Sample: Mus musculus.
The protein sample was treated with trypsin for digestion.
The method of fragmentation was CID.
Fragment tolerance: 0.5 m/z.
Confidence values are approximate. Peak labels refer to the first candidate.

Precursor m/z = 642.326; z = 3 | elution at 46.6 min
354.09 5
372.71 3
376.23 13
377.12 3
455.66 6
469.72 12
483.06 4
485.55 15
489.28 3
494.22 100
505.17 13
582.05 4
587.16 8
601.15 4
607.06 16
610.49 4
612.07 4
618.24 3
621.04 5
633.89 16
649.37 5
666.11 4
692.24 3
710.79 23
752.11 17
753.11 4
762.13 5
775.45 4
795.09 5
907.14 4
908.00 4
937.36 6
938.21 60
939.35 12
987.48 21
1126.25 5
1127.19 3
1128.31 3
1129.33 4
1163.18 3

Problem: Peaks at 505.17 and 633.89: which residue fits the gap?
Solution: They sit 128.72 apart, and that matches glutamate (E) (residue mass 129.04).

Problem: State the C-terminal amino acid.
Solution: It is lysine (K).

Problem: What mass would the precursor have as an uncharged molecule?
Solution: A neutral mass of 1923.956 Da follows from (m/z − 1.00728) × 3.

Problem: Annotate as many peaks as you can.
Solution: y1+ +K[TMT6plex] 376.23, y2+ +E 505.17, y3+ +E 633.89, y4+ +Q 762.13, y6+ +PQ 987.48, y6++ 494.22, y7++ +W 587.16, b4+ 752.11, b5+ +W 938.21, b5++ 469.72, b7+ +PQ 1163.18, b7++ 582.05, b9++ +QE 710.79, b10++ +E 775.45, y6-NH3++ or y6-H2O++ 485.55, y1+ iso1 377.12, b4+ iso1 753.11, b5+ iso1 939.35

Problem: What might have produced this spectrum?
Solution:
- [TMT6plex]-C[Carbamidomethyl]AQYWPQQEEK[TMT6plex] [99%]